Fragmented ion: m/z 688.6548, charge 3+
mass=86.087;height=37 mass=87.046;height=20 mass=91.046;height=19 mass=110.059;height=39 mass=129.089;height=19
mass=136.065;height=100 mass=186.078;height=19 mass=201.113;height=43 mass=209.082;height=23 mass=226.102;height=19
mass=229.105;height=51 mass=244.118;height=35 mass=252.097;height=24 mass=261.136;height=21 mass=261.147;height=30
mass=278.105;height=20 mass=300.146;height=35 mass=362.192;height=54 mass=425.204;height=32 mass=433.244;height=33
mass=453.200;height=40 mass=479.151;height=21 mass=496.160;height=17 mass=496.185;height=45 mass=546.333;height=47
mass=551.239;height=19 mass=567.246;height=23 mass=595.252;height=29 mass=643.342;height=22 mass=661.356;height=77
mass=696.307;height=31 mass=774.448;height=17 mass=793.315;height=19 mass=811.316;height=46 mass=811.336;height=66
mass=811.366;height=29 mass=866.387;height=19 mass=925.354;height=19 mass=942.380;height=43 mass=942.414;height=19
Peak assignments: 433.244 [y4], 453.200 [b4], 496.185 [HNED internal], 546.333 [y5], 567.246 [b5], 643.342 [y6-H2O], 661.356 [y6], 696.307 [b6], 774.448 [y7], 793.315 [b7-H2O], 811.316 [b7], 866.387 [y15-NH3++], 925.354 [b8-NH3], 942.380 [b8]
Proposed peptide: SEVHNEDMYNAIDLATNK
Certainty: 99%
Other possibilities: none
Modified residues: none | Theoretical neutral mass: 2062.9266 Da | Precursor mass error: +7.7 ppm | Bonds covered: 9 of 17 | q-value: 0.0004 | Protein: Ribosome hibernation promotion factor (yvyD, P28368) | Species: Bacillus subtilis | Observed mass: 2062.943 Da | Order taken from the database: S1-H4, Y9-A11, A15-K18

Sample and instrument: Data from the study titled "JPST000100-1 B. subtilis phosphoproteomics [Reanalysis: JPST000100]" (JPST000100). Organism of origin: Bacillus subtilis. Sample conditions: extract: phosphopeptide enrichment. The protease used was trypsin. Which instrument? TripleTOF 5600.